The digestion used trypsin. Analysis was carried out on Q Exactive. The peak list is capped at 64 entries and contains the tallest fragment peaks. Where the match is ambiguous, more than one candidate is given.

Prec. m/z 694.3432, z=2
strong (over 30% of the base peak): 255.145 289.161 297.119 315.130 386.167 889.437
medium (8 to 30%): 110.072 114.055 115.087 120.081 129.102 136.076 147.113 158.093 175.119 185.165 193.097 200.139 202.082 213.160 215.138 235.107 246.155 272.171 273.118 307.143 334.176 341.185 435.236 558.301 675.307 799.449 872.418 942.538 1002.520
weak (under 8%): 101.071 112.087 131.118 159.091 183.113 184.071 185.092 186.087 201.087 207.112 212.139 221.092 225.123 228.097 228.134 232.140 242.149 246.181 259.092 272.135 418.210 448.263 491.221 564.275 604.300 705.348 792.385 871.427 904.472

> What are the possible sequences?
(ac)-ASNALPSTLSDNR
Match confidence: high
Alternative assignments: none

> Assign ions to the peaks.
112.087 R-NH3 immonium; 114.055 b1+; 158.093 y1-NH3+; 175.119 y1+; 184.071 int. SN-H2O; 185.092 int. PS; 186.087 int. NA; 201.087 b2+; 202.082 int. SN; 215.138 int. TL; 272.135 y2-NH3+; 273.118 int. SNA; 289.161 y2+; 297.119 b3-H2O+; 315.130 b3+; 386.167 b4+; 491.221 y4+; 604.300 y5+; 705.348 y6+; 792.385 y7+; 871.427 y8-H2O+; 872.418 y8-NH3+; 889.437 y8+; 1002.520 y9+

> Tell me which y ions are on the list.
y1, y2, y4, y5, y6, y7, y8 and y9.

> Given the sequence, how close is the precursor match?
Theory gives m/z 694.3442; the error is then -1.5 ppm.

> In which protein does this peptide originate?
Cell division control protein 3, variant (NCU08297, V5IM58), residues 2 to 14.